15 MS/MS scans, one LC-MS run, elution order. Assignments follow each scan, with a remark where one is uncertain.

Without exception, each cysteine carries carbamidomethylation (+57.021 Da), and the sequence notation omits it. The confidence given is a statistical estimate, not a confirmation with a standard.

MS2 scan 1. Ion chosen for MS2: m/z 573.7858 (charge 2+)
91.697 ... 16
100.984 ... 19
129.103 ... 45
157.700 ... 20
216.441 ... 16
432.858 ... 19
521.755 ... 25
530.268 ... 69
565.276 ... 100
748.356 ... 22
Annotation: 748.36 b6+, 530.27 b4-H2O+, 565.28 precursor-NH3++
Matches:
1) RDIYEAHRS, 60%
2) none of these, 40%

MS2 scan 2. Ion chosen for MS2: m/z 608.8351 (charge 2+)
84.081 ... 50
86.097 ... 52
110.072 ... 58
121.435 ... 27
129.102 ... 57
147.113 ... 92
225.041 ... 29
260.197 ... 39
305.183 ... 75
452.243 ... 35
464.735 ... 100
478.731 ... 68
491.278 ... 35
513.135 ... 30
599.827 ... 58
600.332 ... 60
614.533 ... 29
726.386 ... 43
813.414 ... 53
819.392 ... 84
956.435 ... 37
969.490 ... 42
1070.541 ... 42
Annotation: 147.11 y1+ +K, 305.18 y3+ +GT, 491.28 y5+ +SV, 726.39 b7+, 813.41 b8+ +S, 969.49 b10+ +VG, 1070.54 b11+ +T, 129.10 y1-H2O+, 599.83 precursor-H2O++, 600.33 precursor-NH3++, 84.08 immonium K-NH3
Matches:
1) RAEQAAVSVGTK, 90%

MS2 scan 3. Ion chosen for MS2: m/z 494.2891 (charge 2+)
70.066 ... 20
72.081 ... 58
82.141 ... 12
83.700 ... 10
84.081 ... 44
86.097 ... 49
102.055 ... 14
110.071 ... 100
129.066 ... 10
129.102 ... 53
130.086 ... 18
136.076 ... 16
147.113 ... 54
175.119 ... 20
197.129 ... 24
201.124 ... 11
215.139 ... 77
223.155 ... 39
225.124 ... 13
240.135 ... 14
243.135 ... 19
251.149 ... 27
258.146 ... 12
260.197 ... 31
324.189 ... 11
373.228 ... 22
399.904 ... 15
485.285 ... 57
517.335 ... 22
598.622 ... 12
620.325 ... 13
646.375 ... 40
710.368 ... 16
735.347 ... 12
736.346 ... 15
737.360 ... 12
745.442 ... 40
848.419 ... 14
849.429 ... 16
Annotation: 147.11 y1+ +K, 260.20 y2+ +I, 517.34 y4+ +KE, 646.38 y5+ +E, 745.44 y6+ +V, 373.23 y6++, 243.14 b2+ +EL, 129.10 y1-H2O+, 130.09 y1-NH3+, 225.12 b2-H2O+, 324.19 b3-H2O+, 710.37 b6-H2O+, 102.06 a1+, 215.14 a2+, 485.29 precursor-H2O++, 240.14 int. EK-H2O, 258.15 int. EK, 72.08 immonium V, 84.08 immonium K-NH3, 86.10 immonium L/I
Matches:
1) ELVEKEIK, 99%

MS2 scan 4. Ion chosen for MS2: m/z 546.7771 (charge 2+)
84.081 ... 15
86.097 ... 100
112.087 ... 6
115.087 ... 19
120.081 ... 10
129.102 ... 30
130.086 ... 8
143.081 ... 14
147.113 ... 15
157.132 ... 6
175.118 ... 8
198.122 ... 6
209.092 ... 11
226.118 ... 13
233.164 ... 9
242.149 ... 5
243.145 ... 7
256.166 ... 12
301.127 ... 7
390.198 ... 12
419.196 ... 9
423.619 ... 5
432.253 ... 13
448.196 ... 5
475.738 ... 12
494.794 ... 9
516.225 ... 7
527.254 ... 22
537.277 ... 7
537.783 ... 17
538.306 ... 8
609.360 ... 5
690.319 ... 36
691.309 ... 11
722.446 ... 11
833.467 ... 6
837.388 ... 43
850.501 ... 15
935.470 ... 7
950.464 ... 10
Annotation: 147.11 y1+ +K, 390.20 y3+ +NE, 527.25 y4+ +H, 690.32 y5+ +Y, 837.39 y6+ +F, 419.20 y6++, 950.46 y7+ +I, 475.74 y7++, 143.08 b2+ +AA, 256.17 b3+ +I, 129.10 y1-H2O+, 130.09 y1-NH3+, 115.09 a2+, 301.13 int. YH, 448.20 int. FYH, 84.08 immonium K-NH3, 86.10 immonium L/I, 120.08 immonium F
Matches:
1) AAIFYHNEK, 99%

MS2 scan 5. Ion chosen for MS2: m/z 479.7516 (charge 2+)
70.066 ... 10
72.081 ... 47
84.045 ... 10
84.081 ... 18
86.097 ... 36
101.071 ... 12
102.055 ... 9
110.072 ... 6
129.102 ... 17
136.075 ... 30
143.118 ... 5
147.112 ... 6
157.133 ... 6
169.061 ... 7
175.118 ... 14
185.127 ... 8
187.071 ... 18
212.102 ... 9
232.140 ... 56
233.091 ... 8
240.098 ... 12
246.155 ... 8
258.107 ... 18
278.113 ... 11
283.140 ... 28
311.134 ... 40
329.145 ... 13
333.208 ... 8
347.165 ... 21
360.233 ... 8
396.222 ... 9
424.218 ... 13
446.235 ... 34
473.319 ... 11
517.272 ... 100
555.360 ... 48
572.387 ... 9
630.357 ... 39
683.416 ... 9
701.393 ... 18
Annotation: 175.12 y1+ +R, 232.14 y2+ +G, 347.17 y3+ +D, 446.24 y4+ +V, 517.27 y5+ +A, 630.36 y6+ +L, 701.39 y7+ +A, 187.07 b2+ +EG, 258.11 b3+ +A, 329.15 b4+ +A, 169.06 b2-H2O+, 240.10 b3-H2O+, 311.13 b4-H2O+, 424.22 b5-H2O+, 102.06 a1+, 157.13 int. AL-CO, 185.13 int. AL, 72.08 immonium V, 84.05 immonium E-H2O, 86.10 immonium L/I
Matches:
1) EGAALAVDGR, 99%

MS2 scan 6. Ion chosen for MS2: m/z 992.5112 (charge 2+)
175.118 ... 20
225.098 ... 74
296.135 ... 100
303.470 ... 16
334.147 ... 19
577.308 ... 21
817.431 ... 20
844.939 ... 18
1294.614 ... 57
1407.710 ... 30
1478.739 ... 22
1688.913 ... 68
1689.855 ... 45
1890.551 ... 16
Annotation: 817.43 y7+, 1294.61 y12+, 1407.71 y13+ +I, 1478.74 y14+ +A, 1688.91 y16+ +PL, 844.94 y16++, 225.10 b2+ +SH, 296.14 b3+ +A, 577.31 b6+ +PLA
Matches:
1) SHAPLAIGGFTDANEEKVK, 90%

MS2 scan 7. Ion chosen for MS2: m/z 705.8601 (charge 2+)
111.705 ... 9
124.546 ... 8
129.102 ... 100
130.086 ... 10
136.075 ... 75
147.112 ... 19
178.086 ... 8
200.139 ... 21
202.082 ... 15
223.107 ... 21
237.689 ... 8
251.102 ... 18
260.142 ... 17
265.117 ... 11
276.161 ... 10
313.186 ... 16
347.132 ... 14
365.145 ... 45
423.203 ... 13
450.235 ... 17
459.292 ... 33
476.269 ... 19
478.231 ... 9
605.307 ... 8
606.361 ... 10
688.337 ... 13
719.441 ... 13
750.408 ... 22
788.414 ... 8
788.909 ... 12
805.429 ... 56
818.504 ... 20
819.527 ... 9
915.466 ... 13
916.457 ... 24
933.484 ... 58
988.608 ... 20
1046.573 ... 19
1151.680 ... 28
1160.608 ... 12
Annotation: 147.11 y1+ +K, 476.27 y4+ +SLE, 605.31 y5+ +E, 805.43 y7+ +VT, 933.48 y8+ +Q, 1046.57 y9+ +I, 1160.61 y10+ +N, 251.10 b2+ +YS, 365.15 b3+ +N, 478.23 b4+ +I, 129.10 y1-H2O+, 130.09 y1-NH3+, 915.47 y8-H2O+, 916.46 y8-NH3+, 347.13 b3-H2O+, 688.34 b6-NH3+, 223.11 a2+, 450.24 a4+, 202.08 int. SN, 136.08 immonium Y
Matches:
1) YSNIQVTESLEK, 99%

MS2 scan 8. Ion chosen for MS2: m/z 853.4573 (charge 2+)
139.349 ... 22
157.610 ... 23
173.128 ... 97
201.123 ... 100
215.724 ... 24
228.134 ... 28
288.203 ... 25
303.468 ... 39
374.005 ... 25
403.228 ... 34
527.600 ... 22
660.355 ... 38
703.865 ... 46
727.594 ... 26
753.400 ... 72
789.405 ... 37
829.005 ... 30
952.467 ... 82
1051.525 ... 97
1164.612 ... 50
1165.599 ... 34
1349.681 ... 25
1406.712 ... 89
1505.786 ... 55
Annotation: 288.20 y2+ +RL, 403.23 y3+ +D, 660.36 y5+ +KE, 789.41 y6+ +E, 952.47 y7+ +Y, 1051.53 y8+ +V, 1164.61 y9+ +I, 1349.68 y11+ +GQ, 1406.71 y12+ +G, 703.87 y12++, 1505.79 y13+ +V, 753.40 y13++, 201.12 b2+ +TV, 173.13 a2+
Matches:
1) TVVGGQIVYEKEDRL, 99%

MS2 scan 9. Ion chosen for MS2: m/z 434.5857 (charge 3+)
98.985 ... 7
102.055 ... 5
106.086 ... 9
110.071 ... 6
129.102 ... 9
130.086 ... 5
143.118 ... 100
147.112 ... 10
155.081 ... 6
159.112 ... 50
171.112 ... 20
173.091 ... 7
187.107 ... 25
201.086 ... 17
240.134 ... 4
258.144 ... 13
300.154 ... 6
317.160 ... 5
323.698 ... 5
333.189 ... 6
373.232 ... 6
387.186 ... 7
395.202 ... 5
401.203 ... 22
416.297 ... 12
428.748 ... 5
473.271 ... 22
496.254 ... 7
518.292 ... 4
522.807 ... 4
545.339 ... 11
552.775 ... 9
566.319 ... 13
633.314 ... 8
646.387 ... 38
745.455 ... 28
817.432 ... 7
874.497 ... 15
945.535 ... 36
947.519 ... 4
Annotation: 147.11 y1+ +K, 416.30 y3+ +LR, 545.34 y4+ +E, 646.39 y5+ +T, 323.70 y5++, 745.46 y6+ +V, 373.23 y6++, 874.50 y7+ +E, 945.54 y8+ +A, 473.27 y8++, 522.81 y9++ +V, 566.32 y10++ +S, 171.11 b2+ +GL, 258.14 b3+ +S, 129.10 y1-H2O+, 130.09 y1-NH3+, 428.75 y7-H2O++, 240.13 b3-H2O+, 143.12 a2+, 159.11 int. SV-CO, 173.09 int. AE-CO, 187.11 int. SV, 201.09 int. AE, 300.15 int. VAE, 387.19 int. SVAE, 401.20 int. AEVT, 102.06 immonium E
Matches:
1) GLSVAEVTELRK, 99%

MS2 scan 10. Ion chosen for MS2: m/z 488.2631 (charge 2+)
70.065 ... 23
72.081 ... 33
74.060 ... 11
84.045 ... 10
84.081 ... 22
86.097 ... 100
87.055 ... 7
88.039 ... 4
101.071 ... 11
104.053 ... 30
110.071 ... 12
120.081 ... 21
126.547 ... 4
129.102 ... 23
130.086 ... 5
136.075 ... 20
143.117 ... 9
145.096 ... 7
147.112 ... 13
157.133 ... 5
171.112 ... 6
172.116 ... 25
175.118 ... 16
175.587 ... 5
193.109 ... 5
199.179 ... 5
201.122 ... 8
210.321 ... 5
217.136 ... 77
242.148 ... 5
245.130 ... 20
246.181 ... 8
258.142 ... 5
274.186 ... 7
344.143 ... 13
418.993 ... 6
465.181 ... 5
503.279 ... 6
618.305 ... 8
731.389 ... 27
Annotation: 147.11 y1+ +K, 503.28 y4+ +DLQ, 618.31 y5+ +D, 731.39 y6+ +L, 245.13 b2+ +MI, 129.10 y1-H2O+, 130.09 y1-NH3+, 258.14 y2-NH3+, 217.14 a2+, 242.15 int. LQ, 344.14 int. LDD, 84.05 immonium Q-NH3, 84.08 immonium K-NH3, 86.10 immonium L/I, 88.04 immonium D, 101.07 immonium Q, 104.05 immonium M
Matches:
1) MILDDLQK, 99%

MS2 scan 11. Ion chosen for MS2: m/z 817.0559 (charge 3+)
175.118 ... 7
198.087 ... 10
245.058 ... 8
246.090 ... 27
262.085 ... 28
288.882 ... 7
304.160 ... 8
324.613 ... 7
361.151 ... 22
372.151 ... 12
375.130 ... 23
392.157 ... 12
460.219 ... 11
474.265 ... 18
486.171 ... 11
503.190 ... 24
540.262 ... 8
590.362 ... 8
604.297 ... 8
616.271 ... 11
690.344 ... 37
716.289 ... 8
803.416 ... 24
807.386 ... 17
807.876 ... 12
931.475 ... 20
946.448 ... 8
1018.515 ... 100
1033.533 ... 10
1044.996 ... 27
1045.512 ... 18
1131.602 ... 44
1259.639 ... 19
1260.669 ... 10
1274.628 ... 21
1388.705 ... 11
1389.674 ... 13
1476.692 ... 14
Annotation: 1033.53 y9+, 1274.63 y12+ +PSG, 1389.67 y13+ +D, 1476.69 y14+ +S, 807.39 y15++ +H, 1045.00 y19++, 262.09 b2+ +M[Oxidation]N, 361.15 b3+ +V, 460.22 b4+ +V, 198.09 b2-CH4SO+, 245.06 b2-NH3+
Matches:
1) M[Oxidation]NVVVNYHSDPSGAEETIETIK, 90%

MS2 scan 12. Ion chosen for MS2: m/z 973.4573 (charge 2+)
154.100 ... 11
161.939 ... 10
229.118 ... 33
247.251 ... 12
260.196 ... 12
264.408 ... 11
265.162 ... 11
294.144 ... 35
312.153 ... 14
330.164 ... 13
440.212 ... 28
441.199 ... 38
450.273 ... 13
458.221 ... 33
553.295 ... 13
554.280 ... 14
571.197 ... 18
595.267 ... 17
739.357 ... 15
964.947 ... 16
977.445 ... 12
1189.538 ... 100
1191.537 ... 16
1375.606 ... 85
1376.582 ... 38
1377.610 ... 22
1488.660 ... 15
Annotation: 260.20 y2+ +IK, 977.45 y8+, 1189.54 y10+ +PD, 595.27 y10++, 1375.61 y12+ +GE, 1488.66 y13+ +I, 458.22 b4+, 312.15 b3-NH3+, 440.21 b4-H2O+, 441.20 b4-NH3+, 553.30 b5-H2O+, 554.28 b5-NH3+, 739.36 b7-H2O+, 964.95 precursor-NH3++, 229.12 int. VE, 330.16 int. TVE, 571.20 int. PDEND
Matches:
1) QTVEIGEPDENDMVEIK, 90%

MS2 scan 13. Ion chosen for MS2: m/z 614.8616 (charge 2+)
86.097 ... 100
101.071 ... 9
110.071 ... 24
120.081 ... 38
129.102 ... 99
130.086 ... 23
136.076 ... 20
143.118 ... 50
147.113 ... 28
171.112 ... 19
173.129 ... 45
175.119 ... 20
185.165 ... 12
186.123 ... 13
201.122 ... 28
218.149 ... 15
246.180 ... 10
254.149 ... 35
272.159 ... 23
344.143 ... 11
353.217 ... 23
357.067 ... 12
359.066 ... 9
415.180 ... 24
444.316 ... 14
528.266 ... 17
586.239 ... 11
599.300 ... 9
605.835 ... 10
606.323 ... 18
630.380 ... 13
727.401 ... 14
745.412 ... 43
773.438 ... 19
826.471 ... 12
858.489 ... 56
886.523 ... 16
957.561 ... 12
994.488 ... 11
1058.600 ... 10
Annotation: 147.11 y1+ +K, 218.15 y2+ +A, 444.32 y4+ +II, 630.38 y6+ +AD, 745.41 y7+ +D, 858.49 y8+ +I, 957.56 y9+ +V, 1058.60 y10+ +T, 171.11 b2+ +GI, 272.16 b3+ +T, 129.10 y1-H2O+, 130.09 y1-NH3+, 201.12 y2-NH3+, 727.40 y7-H2O+, 254.15 b3-H2O+, 353.22 b4-H2O+, 143.12 a2+, 415.18 int. IDAD, 86.10 immonium L/I
Matches:
1) GITVIDADIIAK, 99%

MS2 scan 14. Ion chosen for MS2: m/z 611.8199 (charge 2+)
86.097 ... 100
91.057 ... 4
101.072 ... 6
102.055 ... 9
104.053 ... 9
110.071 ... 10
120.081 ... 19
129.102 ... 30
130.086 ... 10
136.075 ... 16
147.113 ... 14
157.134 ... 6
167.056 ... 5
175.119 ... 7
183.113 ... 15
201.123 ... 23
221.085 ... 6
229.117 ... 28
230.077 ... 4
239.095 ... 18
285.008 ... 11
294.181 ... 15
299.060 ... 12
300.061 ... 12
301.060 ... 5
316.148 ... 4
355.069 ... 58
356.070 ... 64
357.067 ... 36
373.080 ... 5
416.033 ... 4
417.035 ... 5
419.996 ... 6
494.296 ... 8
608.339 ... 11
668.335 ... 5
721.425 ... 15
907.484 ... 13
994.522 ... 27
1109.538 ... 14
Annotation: 147.11 y1+ +K, 294.18 y2+ +F, 494.30 y4+ +SI, 608.34 y5+ +N, 721.43 y6+ +L, 907.48 y8+ +GE, 994.52 y9+ +S, 1109.54 y10+ +D, 229.12 b2+ +LD, 316.15 b3+ +S, 129.10 y1-H2O+, 130.09 y1-NH3+, 201.12 a2+, 86.10 immonium L/I, 102.06 immonium E, 120.08 immonium F
Matches:
1) LDSGELNSIFK, 99%

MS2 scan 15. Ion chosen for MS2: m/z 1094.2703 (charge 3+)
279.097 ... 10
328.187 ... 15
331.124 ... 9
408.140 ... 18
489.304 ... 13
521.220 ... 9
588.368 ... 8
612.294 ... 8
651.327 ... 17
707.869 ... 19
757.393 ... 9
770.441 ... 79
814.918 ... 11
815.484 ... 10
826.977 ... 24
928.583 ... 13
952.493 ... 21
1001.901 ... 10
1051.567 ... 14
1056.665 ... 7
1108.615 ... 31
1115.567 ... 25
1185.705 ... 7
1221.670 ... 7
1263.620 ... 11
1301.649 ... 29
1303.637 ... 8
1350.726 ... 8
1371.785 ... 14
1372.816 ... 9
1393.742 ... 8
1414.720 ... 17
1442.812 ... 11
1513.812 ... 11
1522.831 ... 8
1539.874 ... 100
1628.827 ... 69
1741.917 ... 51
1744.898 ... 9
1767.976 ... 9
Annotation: 489.30 y5+, 588.37 y6+ +V, 815.48 y8+ +NI, 928.58 y9+ +L, 1056.67 y10+ +K, 1185.71 y11+ +E, 1371.79 y13+ +GE, 1442.81 y14+ +A, 1539.87 y15+ +P, 770.44 y15++, 826.98 y16++ +I, 1767.98 y17+ +D, 279.10 b2+ +YD, 408.14 b3+ +E, 521.22 b4+ +L, 1115.57 b9+, 1301.65 b10+ +W, 651.33 b10++, 1414.72 b11+ +L, 707.87 b11++, 1513.81 b12+ +V, 757.39 b12++, 1628.83 b13+ +D, 814.92 b13++, 1741.92 b14+ +I, 1522.83 y15-NH3+, 328.19 int. LVD, 612.29 int. PAGEEK
Matches:
1) YDELPVRELWLVDIPAGEEKLNIVGTLAK, 99%

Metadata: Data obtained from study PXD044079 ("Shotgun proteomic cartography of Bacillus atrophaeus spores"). The sample was taken from Bacillus atrophaeus ATCC 9372. Sample conditions: strain: ATCC 9372; material: spores; extract: SDS-PAGE single band, trypsin digest. The sample was digested using trypsin. MS instrument: Q Exactive HF.